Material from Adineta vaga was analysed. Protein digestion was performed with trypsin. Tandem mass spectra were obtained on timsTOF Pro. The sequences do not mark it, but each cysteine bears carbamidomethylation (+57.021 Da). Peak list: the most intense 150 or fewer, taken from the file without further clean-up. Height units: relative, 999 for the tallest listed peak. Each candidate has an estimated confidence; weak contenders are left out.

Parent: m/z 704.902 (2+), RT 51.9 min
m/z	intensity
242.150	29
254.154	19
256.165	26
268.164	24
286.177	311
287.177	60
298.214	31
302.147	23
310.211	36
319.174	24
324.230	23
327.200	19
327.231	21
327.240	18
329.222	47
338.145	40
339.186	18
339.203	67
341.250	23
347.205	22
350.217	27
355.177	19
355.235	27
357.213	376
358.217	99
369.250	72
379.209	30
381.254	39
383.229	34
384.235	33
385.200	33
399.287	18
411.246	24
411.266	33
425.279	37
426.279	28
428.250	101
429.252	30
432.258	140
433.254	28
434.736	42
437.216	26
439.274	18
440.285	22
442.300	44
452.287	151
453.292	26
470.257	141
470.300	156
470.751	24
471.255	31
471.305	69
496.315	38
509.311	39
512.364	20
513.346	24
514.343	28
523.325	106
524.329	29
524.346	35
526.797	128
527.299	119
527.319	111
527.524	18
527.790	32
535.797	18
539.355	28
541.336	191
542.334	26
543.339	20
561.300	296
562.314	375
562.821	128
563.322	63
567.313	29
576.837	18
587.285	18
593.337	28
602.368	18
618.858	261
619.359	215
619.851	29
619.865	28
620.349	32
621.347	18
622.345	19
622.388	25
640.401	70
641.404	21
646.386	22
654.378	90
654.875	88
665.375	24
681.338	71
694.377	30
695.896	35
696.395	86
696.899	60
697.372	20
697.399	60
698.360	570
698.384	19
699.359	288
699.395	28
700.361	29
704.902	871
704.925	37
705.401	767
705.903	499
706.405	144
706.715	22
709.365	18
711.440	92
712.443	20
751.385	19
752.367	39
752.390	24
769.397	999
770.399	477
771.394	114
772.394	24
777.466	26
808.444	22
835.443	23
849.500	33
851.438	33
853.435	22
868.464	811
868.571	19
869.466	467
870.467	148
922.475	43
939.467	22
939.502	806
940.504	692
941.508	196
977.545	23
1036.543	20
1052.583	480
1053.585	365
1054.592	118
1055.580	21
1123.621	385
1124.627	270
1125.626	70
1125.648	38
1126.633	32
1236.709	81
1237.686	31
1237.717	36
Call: TALALAVAHELGSR
Posterior probability: 99%
Formula: C61H105N19O19
Theoretical neutral mass: 1407.7834 Da
Share of listed intensity explained: 88%
Bond coverage: 11 of 13
Observed mass: 1407.789 Da
Order not shown by the fragments: G12-R14
Marked peaks: 242.150 int AVA; 256.165 int ALA; 268.164 b3-H2O; 286.177 b3; 287.177 b3 isotope; 298.214 int LAL; 302.147 y3-NH3; 319.174 y3; 329.222 a4; 338.145 int AHE; 339.203 b4-H2O; 355.235 int ALAV; 357.213 b4; 358.217 b4 isotope; 369.250 int ALAL; 379.209 int AVAH; 385.200 y7 2+; 432.258 y4; 434.736 y8 2+; 437.216 int VAHE; 442.300 a5; 452.287 b5-H2O; 453.292 b5-H2O isotope; 470.257 y9 2+; 470.300 b5; 471.305 b5 isotope; 523.325 b6-H2O; 524.329 b6-H2O isotope; 526.797 y10 2+; 527.299 y10 2+ isotope; 541.336 b6; 561.300 y5; 562.314 y11 2+; 562.821 y11 2+ isotope; 563.322 y11 2+ 2nd isotope; 618.858 y12 2+; 619.359 y12 2+ isotope; 619.865 y12 2+ 2nd isotope; 622.388 b7-H2O; 640.401 b7; 641.404 b7 isotope; 654.378 y13 2+; 654.875 y13 2+ isotope; 681.338 y6-NH3; 695.896 precursor-H2O 2+; 696.395 precursor-NH3 2+; 696.899 precursor-NH3 2+ isotope; 697.399 precursor-NH3 2+ 2nd isotope; 698.360 y6; 699.359 y6 isotope; 700.361 y6 2nd isotope; 704.902 precursor 2+; 705.401 precursor 2+ isotope; 705.903 precursor 2+ 2nd isotope; 706.405 precursor 2+ 3rd isotope; 711.440 b8; 712.443 b8 isotope; 751.385 y7-H2O; 752.367 y7-NH3; 769.397 y7; 770.399 y7 isotope; 851.438 y8-NH3; 868.464 y8; 869.466 y8 isotope; 870.467 y8 2nd isotope; 922.475 y9-NH3; 939.502 y9; 940.504 y9 isotope; 941.508 y9 2nd isotope; 977.545 b10; 1052.583 y10; 1053.585 y10 isotope; 1054.592 y10 2nd isotope; 1123.621 y11; 1124.627 y11 isotope; 1125.626 y11 2nd isotope; 1126.633 y11 3rd isotope; 1236.709 y12; 1237.717 y12 isotope